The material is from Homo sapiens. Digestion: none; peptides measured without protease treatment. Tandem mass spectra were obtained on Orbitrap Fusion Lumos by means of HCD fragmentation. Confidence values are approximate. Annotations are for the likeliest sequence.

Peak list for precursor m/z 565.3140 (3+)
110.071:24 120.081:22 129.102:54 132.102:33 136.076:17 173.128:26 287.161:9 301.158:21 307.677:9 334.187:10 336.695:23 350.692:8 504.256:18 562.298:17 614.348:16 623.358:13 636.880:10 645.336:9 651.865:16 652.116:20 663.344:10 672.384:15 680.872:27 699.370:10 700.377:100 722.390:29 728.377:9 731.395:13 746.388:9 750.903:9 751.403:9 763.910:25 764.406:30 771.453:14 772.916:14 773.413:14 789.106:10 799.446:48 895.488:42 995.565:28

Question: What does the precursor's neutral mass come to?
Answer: 1692.920 Da = 3 × (m/z − 1.00728).

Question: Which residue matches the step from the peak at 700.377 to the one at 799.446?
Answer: The residue matching the gap of 99.069 is valine (V), residue mass 99.068.

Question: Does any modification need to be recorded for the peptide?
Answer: No, none to report.

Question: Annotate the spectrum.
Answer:
132.102	y1
699.370	y6
895.488	y8
504.256	b4
301.158	b5 2+
700.377	b6
350.692	b6 2+
799.446	b7
995.565	b9
623.358	b11 2+
680.872	b12 2+
731.395	b13 2+
614.348	b11-H2O 2+
722.390	b13-H2O 2+
772.916	b14-H2O 2+
773.413	b14-NH3 2+
672.384	a6
771.453	a7
334.187	int PVH
562.298	int PVHLD
663.344	int PVHLDT
110.071	Imm-H
136.076	Imm-Y

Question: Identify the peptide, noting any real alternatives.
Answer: SPRYPVVPVHLDTTI (prob. 99%)

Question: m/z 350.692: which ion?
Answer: The peak at m/z 350.692 is assigned to b6 2+, which represents the first 6 residues (SPRYPV), charge 2+.

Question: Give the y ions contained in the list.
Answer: y1, y6 and y8.

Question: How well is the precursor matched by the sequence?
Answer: m/z (calc) = 565.3139; error = +0.2 ppm.